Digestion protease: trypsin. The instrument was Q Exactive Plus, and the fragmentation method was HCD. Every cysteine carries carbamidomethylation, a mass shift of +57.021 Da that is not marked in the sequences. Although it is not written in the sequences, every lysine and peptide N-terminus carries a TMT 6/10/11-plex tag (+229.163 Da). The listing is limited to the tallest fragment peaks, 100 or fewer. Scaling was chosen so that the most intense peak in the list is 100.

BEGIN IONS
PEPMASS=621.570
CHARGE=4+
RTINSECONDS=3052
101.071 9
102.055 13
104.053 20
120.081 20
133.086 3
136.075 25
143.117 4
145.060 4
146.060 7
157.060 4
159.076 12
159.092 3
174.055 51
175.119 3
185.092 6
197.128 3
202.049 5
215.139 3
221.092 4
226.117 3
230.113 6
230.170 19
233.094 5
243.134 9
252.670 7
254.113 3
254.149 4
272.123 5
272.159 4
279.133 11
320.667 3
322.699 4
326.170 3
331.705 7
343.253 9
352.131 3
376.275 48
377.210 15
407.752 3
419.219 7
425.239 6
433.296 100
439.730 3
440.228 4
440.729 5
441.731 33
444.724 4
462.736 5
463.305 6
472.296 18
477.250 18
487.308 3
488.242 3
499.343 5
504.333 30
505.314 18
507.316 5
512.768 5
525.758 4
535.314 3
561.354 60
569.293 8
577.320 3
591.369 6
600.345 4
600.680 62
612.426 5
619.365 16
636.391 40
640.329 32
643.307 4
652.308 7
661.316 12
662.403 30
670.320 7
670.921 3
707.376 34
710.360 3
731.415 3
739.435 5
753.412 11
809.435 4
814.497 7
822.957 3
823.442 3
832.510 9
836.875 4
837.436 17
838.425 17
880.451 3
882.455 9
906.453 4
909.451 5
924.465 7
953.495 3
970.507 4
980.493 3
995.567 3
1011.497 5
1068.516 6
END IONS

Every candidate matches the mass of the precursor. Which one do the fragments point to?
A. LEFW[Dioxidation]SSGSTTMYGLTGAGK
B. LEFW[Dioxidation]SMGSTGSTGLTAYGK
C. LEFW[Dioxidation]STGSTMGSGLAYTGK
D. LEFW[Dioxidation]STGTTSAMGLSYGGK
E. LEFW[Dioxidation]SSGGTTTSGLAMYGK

Answer: A, LEFW[Dioxidation]SSGSTTMYGLTGAGK.

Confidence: 90%
Assignments:
- 102.055: imm(E)
- 104.053: imm(M)
- 120.081: imm(F)
- 136.075: imm(Y)
- 145.060: internal-SG
- 159.076: internal-TG
- 159.092: imm(W)
- 197.128: internal-LT-H2O
- 215.139: internal-LT
- 221.092: internal-YG
- 230.113: internal-TGA
- 230.170: cleaved tag
- 233.094: internal-TM
- 252.670: y3 2+
- 254.149: internal-GLT-H2O
- 272.159: internal-GLT
- 322.699: y5-H2O 2+
- 331.705: y5 2+
- 343.253: b1
- 352.131: internal-MYG
- 376.275: y1
- 407.752: y7-H2O 2+
- 433.296: y2
- 472.296: b2
- 487.308: y3-NH3
- 504.333: y3
- 561.354: y4
- 591.369: a3
- 619.365: b3
- 662.403: y5
- 809.435: a4
- 814.497: y7-H2O
- 832.510: y7
- 837.436: b4
- 906.453: b5-H2O
- 924.465: b5
- 995.567: y8
- 1011.497: b6
- 1068.516: b7